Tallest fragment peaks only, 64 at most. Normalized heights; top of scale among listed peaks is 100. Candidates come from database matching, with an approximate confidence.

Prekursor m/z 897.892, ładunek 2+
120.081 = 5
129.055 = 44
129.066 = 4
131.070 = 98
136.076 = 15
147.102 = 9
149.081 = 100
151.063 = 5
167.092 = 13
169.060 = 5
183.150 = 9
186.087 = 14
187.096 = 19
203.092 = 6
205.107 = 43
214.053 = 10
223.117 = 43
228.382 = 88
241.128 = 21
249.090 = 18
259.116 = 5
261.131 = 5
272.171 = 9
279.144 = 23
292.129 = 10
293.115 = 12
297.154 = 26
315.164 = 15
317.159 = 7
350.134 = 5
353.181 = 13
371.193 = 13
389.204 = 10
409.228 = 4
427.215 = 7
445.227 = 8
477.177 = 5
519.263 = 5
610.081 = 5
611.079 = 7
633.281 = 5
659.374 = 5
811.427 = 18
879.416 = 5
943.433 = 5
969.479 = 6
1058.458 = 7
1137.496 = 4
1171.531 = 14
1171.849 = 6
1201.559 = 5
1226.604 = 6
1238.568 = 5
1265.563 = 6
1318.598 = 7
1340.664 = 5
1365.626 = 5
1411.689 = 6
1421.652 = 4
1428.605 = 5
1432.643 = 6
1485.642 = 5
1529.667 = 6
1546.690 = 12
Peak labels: 120.081 = imm F; 136.076 = imm Y; 249.090 = b2; 292.129 = y2-H2O; 293.115 = y2-NH3; 350.134 = y3-NH3; 477.177 = b4; 633.281 = b10++; 943.433 = y7; 1058.458 = y8; 1137.496 = b9; 1171.531 = y9; 1201.559 = b10-CH4SO; 1265.563 = b10; 1318.598 = y10; 1428.605 = b11; 1432.643 = y11; 1485.642 = b12; 1529.667 = y12-NH3; 1546.690 = y12
Peptide call: TM[+15.9949]NNFLDREQYGQY, 99%
Bonds covered: 10 of 13 | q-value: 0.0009 | Source protein: Desmoglein-1 (DSG1, Q02413) | Residues: 220-233 | Precursor neutral mass: 1793.769 Da | Stretches of unproven order: T1-M2, R8-E9, Q13-Y14

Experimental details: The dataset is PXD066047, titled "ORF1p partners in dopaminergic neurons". Organisms in this study: Homo sapiens and Mus musculus. Recorded for this sample: material: differentiated dopaminergic neurons. The peptides come from proteins digested with trypsin. Acquired on Orbitrap Exploris 480 with HCD.